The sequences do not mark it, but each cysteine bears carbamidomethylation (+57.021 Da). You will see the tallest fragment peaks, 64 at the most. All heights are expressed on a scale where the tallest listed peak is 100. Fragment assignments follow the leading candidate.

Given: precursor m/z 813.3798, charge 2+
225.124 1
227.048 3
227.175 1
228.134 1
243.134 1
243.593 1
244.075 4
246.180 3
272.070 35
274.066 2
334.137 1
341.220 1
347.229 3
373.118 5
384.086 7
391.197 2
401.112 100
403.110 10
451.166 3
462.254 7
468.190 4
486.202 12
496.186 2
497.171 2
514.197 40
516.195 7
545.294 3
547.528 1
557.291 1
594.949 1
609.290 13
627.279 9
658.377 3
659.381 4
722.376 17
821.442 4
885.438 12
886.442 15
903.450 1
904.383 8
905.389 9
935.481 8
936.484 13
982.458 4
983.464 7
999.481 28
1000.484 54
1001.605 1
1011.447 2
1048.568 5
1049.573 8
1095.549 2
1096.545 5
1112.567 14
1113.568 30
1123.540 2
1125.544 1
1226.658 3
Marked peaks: 246.180: y2; 347.229: y3; 462.254: y4; 609.290: y5; 722.376: y6; 885.438: y7; 999.481: y8; 1112.567: y9; 272.070: b2; 401.112: b3; 514.197: b4; 627.279: b5; 904.383: b7; 545.294: y5-CH4SO; 658.377: y6-CH4SO; 821.442: y7-CH4SO; 935.481: y8-CH4SO; 982.458: y8-NH3; 1048.568: y9-CH4SO; 1095.549: y9-NH3; 384.086: b3-NH3; 496.186: b4-H2O; 497.171: b4-NH3; 244.075: a2; 373.118: a3; 486.202: a4; 225.124: int EL-H2O; 227.175: int LL; 228.134: int LN; 243.134: int EL; 341.220: int LLN; 391.197: int LNY; 905.389: b7 13C
Leading candidate: CQ(-17.03)ELLNYIM(+15.99)DTVK
P(correct): 75%
Not ruled out: something unlisted 25%

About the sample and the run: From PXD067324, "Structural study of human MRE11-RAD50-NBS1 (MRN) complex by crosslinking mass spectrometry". Species: Homo sapiens. Recorded for this sample: material: purified recombinant MRN complex with ATM and DNA; strain: Expi293F (expression host); treatment: BS3 crosslinking with 80 bp dsDNA, ATP and ATM; extract: in-gel trypsin digest. Cleavage enzyme: trypsin. Note that the instrument was Orbitrap Exploris 480. Fragments with a clear isotope pattern were recalculated as singly charged ions.